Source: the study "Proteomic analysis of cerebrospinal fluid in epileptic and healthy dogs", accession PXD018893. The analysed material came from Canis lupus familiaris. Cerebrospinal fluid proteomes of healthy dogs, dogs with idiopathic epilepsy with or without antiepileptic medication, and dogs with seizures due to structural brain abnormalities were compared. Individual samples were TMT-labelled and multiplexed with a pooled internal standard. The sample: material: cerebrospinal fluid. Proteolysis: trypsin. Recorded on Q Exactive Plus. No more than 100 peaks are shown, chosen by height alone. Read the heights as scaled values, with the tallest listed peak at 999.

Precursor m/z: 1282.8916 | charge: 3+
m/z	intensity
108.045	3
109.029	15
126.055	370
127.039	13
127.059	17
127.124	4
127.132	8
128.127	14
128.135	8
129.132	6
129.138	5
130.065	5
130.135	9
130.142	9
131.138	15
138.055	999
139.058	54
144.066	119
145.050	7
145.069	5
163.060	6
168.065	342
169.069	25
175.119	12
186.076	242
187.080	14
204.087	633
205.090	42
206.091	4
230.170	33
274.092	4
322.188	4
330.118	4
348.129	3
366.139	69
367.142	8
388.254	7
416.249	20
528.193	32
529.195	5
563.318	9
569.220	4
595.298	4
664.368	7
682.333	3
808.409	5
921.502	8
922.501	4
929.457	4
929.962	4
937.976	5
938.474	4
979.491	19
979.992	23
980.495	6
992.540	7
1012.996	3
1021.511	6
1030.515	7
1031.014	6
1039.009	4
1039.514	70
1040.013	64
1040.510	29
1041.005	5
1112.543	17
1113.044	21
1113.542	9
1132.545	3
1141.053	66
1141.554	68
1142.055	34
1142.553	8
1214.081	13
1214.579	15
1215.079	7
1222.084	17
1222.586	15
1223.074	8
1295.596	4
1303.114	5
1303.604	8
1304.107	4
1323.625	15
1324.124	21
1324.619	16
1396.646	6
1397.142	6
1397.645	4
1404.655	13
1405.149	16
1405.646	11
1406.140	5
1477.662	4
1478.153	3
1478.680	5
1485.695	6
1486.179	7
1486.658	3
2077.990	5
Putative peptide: no peptide assigned
Precursor neutral mass: 3845.653 Da